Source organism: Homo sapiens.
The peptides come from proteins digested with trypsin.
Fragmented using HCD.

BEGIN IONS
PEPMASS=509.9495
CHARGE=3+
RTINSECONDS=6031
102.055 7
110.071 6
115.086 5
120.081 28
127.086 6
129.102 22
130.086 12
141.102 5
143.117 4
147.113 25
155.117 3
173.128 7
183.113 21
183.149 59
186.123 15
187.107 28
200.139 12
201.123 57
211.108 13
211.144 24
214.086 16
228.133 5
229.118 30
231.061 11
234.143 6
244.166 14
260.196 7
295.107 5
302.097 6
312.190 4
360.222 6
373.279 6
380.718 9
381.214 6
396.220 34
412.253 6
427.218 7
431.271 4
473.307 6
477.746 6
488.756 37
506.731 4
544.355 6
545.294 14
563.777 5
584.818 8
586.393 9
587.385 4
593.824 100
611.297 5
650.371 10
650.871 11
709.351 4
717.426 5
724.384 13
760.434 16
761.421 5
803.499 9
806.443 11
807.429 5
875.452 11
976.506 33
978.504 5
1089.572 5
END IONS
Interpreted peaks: 102.055 = a1 | 129.102 = y1-H2O | 130.086 = y1-NH3 | 147.113 = y1 | 183.149 = int(IP-CO) | 201.123 = a2 | 211.108 = b2-H2O | 211.144 = int(IP) | 229.118 = b2 | 312.190 = int(PIT) | 380.718 = y6²⁺ | 396.220 = y10³⁺ | 427.218 = int(PITD) | 431.271 = y3 | 488.756 = y8²⁺ | 544.355 = y4 | 545.294 = y9²⁺ | 584.818 = y10-H2O²⁺ | 593.824 = y10²⁺ | 650.371 = y11²⁺ | 650.871 = y11²⁺ isotope | 760.434 = y6 | 875.452 = y7 | 976.506 = y8
Top hit: EVIPITDSELRQK (99%)
Modifications: none
Calculated monoisotopic mass: 1526.8304 Da
Precursor neutral mass: 1526.827 Da